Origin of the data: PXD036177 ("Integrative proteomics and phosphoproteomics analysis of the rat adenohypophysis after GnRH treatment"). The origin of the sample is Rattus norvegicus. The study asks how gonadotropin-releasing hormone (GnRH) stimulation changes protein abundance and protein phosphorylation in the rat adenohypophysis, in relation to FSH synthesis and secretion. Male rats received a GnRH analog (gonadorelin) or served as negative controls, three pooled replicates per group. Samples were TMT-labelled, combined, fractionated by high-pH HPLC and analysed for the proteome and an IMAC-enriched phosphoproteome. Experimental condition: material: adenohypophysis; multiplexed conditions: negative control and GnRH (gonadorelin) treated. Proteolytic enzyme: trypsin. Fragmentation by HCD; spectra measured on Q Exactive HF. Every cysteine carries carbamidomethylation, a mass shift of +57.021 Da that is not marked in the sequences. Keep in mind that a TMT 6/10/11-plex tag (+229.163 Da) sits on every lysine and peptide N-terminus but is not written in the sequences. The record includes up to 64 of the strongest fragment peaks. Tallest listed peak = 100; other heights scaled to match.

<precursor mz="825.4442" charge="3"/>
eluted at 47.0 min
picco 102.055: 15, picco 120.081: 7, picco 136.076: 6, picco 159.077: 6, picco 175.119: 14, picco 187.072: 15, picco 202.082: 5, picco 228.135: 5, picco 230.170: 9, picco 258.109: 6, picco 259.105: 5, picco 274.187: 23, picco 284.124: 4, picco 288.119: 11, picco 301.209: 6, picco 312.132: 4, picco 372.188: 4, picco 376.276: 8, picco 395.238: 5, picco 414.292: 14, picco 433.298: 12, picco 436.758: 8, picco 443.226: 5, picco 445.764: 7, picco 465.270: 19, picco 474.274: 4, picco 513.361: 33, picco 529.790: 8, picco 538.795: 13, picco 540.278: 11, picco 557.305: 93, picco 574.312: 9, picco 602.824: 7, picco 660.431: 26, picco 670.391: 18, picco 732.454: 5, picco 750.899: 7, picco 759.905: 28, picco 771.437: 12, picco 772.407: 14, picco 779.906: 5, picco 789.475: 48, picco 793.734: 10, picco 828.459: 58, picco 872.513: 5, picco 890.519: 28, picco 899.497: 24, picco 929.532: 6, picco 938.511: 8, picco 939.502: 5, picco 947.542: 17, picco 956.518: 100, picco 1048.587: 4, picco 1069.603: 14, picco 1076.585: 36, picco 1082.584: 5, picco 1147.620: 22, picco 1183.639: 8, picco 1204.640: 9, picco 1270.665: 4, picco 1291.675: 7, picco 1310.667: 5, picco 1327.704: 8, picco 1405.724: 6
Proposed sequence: AIVFETGEAGSNLGAGTLPGEVR
Est. probability: 0.99
Modifications: only the fixed ones
Elemental formula: C105[13C]4H177N28[15N]O36
Theoretical neutral mass: 2473.3016 Da
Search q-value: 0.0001
Organism: Rattus norvegicus
Order not shown by the fragments: P19-E21
Peak assignments: y1 175.119, y2 274.187, y5 557.305, y6 670.391, y7 771.437, y8 828.459, y9 899.497, y10 956.518, y11 1069.603, y12 1183.639, y14 1327.704, b1 301.209, b2 414.292, b3 513.361, b4 660.431, b5 789.475, b6 890.519, b7 947.542, b8 1076.585, b9 1147.620, b10 1204.640, b11 1291.675, b12 1405.724, y4-NH3 443.226, y5-NH3 540.278, y10-H2O 938.511, y14-NH3 1310.667, b6-H2O 872.513, b7-H2O 929.532, a8 1048.587, internal TG 159.077, internal GE 187.072, internal SN 202.082, internal NL 228.135, internal GEA 258.109, internal GSN 259.105, internal PGE 284.124, internal ETG 288.119, internal GSNL 372.188, Imm-E 102.055, Imm-F 120.081, whole tag 230.170